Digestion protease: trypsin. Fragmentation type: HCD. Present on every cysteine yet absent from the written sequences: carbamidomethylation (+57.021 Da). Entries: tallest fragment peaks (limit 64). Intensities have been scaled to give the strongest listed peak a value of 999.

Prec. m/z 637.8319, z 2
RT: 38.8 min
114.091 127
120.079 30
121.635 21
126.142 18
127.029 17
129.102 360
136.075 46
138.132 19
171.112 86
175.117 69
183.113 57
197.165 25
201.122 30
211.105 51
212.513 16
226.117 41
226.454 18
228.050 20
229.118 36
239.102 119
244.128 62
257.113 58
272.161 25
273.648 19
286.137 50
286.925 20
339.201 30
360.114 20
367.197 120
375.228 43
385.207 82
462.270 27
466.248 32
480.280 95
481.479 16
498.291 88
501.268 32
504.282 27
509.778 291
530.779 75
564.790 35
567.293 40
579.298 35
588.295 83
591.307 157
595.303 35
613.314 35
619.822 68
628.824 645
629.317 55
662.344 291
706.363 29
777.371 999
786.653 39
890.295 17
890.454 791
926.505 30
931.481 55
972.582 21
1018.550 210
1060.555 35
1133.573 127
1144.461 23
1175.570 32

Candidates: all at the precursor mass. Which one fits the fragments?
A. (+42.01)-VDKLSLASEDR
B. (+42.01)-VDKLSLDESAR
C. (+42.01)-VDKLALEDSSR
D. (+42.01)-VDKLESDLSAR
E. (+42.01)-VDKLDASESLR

(E)
Matched b and y ion counts: 10 for A, 10 for B, 10 for C, 10 for D and 15 for E.

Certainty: firm
Labelled peaks: y7 777.371, y8 890.454, p-18^2+ 628.824, y9^2+ 509.778, y6 662.344, y9 1018.550, y5 591.307, y10 1133.573, a1 114.091, b3-18 367.197, b2-18 239.102, b4-18 480.280, b4 498.291, b3 385.207, y1 175.117, DK internal 244.128, b2 257.113, SL-18 internal 183.113, p-17^2+ 629.317, y3 375.228, y10^2+ 567.293, a2 229.118, b5-18 595.303, b5 613.314, y9-17^2+ 501.268, SL internal 201.122, y4 504.282